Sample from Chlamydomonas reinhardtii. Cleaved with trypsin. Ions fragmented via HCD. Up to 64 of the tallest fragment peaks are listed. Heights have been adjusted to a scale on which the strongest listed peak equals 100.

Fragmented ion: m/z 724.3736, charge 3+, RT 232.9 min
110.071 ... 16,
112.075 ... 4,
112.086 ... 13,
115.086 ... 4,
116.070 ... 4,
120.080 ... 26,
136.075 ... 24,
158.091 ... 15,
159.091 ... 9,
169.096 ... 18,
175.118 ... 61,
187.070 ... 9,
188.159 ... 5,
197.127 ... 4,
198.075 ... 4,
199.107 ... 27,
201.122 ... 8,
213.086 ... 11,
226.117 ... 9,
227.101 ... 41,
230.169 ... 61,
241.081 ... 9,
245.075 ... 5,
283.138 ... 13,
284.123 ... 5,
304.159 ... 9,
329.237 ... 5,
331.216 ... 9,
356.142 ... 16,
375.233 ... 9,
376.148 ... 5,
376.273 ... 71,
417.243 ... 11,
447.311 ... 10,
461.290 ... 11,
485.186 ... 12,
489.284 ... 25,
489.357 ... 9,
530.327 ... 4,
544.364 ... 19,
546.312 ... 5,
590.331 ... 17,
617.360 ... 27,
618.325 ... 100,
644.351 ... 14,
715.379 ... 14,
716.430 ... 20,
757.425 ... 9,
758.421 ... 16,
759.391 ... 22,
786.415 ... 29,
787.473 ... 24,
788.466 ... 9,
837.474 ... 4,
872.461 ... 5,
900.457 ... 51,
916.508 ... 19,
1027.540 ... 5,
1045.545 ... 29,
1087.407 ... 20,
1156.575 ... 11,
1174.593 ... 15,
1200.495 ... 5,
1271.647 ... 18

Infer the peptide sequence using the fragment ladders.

Precursor m/z 724.3736, charge 3+, neutral mass 2170.099 Da.

y-ion series, C-terminus onward, starting at 19.018 (water plus a proton):
y1 175.118: +156.100 = R
y2 304.159: +129.041 = E
y3 417.243: +113.084 = L/I
y4 530.327: +113.084 = L/I
y5 617.360: +87.033 = S
y6 716.430: +99.070 = V
y8 916.508: +200.078 = a mass that would fit A + E
y9 1045.545: +129.037 = E
y10 1174.593: +129.048 = E
y11 1271.647: +97.054 = P
Difference between MH+ and the last y ion: 899.46 = an open gap

b series from the N-terminal end, starting value H+ (1.007):
b1 331.216: +330.209 = T with the terminal +229.16
b3 489.284: +158.068 = a mass that would fit A + S, or G + T
b4 618.325: +129.041 = E
b5 715.379: +97.054 = P
b6 786.415: +71.036 = A
b7 900.457: +114.042 = N

Together the steps give [+229.1629]-T[158.068 Da]EPANPEE[200.078 Da]VSLLER, with each open stretch written as its mass. Read L as L or I.

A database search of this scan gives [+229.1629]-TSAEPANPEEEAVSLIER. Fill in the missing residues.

SA weighs 158.069, for the gap of 158.068.
EA weighs 200.080, for the gap of 200.078.
Whole peptide: calculated 2170.096 Da, measured 2170.099.

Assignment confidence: firm
Annotation:
112.086	immonium R-NH3
158.091	y1-NH3
169.096	internal PA
175.118	y1
199.107	internal EP-CO
201.122	internal SL
227.101	internal EP
230.169	whole tag
283.138	internal PAN
304.159	y2
331.216	b1
356.142	internal PEE
417.243	y3
461.290	a3
485.186	internal PEEE
489.284	b3
530.327	y4
590.331	a4
617.360	y5
618.325	b4
715.379	b5
716.430	y6
758.421	a6
786.415	b6
872.461	a7
900.457	b7
916.508	y8
1027.540	y9-H2O
1045.545	y9
1156.575	y10-H2O
1174.593	y10
1271.647	y11